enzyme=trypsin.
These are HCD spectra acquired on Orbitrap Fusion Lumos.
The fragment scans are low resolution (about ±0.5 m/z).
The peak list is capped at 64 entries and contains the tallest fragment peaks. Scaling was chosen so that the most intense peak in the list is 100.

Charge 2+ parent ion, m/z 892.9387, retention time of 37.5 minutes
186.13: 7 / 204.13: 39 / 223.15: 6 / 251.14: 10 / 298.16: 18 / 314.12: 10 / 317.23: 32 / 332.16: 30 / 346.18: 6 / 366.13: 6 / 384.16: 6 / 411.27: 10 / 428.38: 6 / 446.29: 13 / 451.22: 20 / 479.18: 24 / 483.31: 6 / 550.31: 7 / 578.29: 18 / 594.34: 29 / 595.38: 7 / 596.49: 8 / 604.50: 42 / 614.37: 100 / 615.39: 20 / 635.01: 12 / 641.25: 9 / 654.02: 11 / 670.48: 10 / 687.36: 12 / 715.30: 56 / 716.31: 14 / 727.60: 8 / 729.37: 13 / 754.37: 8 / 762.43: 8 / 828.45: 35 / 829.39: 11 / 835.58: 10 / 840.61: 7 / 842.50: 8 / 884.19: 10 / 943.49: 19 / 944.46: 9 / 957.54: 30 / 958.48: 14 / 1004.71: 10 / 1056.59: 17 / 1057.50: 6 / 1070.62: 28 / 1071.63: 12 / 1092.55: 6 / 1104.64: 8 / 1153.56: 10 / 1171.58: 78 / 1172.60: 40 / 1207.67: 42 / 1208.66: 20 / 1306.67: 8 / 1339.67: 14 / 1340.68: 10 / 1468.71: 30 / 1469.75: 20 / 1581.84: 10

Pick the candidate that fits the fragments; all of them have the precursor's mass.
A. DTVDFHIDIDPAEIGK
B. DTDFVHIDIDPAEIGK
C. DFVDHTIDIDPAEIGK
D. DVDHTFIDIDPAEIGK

B, which is DTDFVHIDIDPAEIGK.

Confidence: 0.99
Labelled peaks: 186.13 [y2-H2O] | 204.13 [y2] | 314.12 [b3-H2O] | 317.23 [y3] | 332.16 [b3] | 428.38 [y4-H2O] | 446.29 [y4] | 451.22 [a4] | 479.18 [b4] | 550.31 [a5] | 578.29 [b5] | 604.50 [y11^2+] | 614.37 [y6] | 615.39 [y6 isotope] | 635.01 [b11^2+] | 654.02 [y12^2+] | 670.48 [b12^2+] | 687.36 [a6] | 715.30 [b6] | 716.31 [b6 isotope] | 727.60 [y13^2+] | 729.37 [y7] | 828.45 [b7] | 829.39 [b7 isotope] | 835.58 [y15^2+] | 842.50 [y8] | 884.19 [prec-H2O^2+] | 943.49 [b8] | 944.46 [b8 isotope] | 957.54 [y9] | 958.48 [y9 isotope] | 1056.59 [b9] | 1057.50 [b9 isotope] | 1070.62 [y10] | 1071.63 [y10 isotope] | 1153.56 [b10-H2O] | 1171.58 [b10] | 1172.60 [b10 isotope] | 1207.67 [y11] | 1208.66 [y11 isotope] | 1306.67 [y12] | 1339.67 [b12] | 1340.68 [b12 isotope] | 1468.71 [b13] | 1469.75 [b13 isotope] | 1581.84 [b14]